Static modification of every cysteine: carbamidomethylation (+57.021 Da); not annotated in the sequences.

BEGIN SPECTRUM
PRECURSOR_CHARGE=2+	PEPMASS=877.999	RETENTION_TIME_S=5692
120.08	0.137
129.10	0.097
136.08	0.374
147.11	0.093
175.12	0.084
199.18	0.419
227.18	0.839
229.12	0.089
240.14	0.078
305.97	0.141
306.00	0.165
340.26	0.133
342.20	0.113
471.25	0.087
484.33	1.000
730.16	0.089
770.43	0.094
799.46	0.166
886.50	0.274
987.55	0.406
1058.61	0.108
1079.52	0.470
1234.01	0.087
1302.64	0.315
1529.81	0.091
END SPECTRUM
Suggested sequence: LLILDEATSSLDPIVR (0.99)
Modified residues: none; Molecular formula: C78H135N19O26; Intensity explained: 65%; Protein: ABC-type transport system, multidrug-family ATP-binding protein (CD630_20240, Q187Z3); Protein positions: 152-167; Taxon: Clostridioides difficile
Annotation: 175.12 -> y1, 199.18 -> a2, 227.18 -> b2, 229.12 -> int. LD, 340.26 -> b3, 342.20 -> int. ILD, 484.33 -> y4, 799.46 -> y7, 886.50 -> y8, 987.55 -> y9, 1302.64 -> y12

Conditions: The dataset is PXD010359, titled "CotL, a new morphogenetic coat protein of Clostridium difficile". Sample from Clostridioides difficile 630. Conditions of this sample: strain: 630; material: spores; extract: total spore proteins, urea 8 M. Digestion enzyme: trypsin. Instrument = Q Exactive HF; fragmentation = HCD.